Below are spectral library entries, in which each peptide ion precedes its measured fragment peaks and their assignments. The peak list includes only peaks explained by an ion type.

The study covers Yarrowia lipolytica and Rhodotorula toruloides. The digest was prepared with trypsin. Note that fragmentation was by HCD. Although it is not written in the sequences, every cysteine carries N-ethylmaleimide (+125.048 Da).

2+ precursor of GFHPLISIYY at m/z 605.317
110.070 | 11% <H immonium>
120.080 | 36% <F immonium>
136.075 | 100% <Y immonium>
182.080 | 40% <y1>
324.141 | 6% <b3-H2O>
342.156 | 14% <b3>
345.143 | 33% <y2>
552.290 | 9% <b5>
665.377 | 15% <b6>
734.401 | 17% <b7-H2O>
752.407 | 22% <b7>
847.481 | 41% <b8-H2O>
865.491 | 24% <b8>
1000.562 | 6% <a9>
1028.556 | 29% <b9>
Confidence: high, 99%

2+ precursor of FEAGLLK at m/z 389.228
120.080 | 100% <F immonium>
129.065 | 1% <internal AG>
129.101 | 8% <y1-H2O>
130.085 | 10% <y1-NH3>
147.111 | 18% <y1>
240.096 | 4% <internal EAG-H2O>
242.148 | 5% <internal AGL>
242.185 | 2% <y2-H2O>
249.122 | 31% <a2>
258.107 | 9% <internal EAG>
260.195 | 16% <y2>
277.117 | 10% <b2>
355.232 | 2% <internal AGLL>
371.191 | 8% <internal EAGL>
373.279 | 6% <y3>
405.175 | 12% <b4>
484.311 | 14% <y5-NH3>
490.265 | 1% <a5>
501.338 | 17% <y5>
518.259 | 3% <b5>
612.370 | 9% <y6-H2O>
613.355 | 1% <y6-NH3>
630.381 | 35% <y6>
Confidence: high, 98%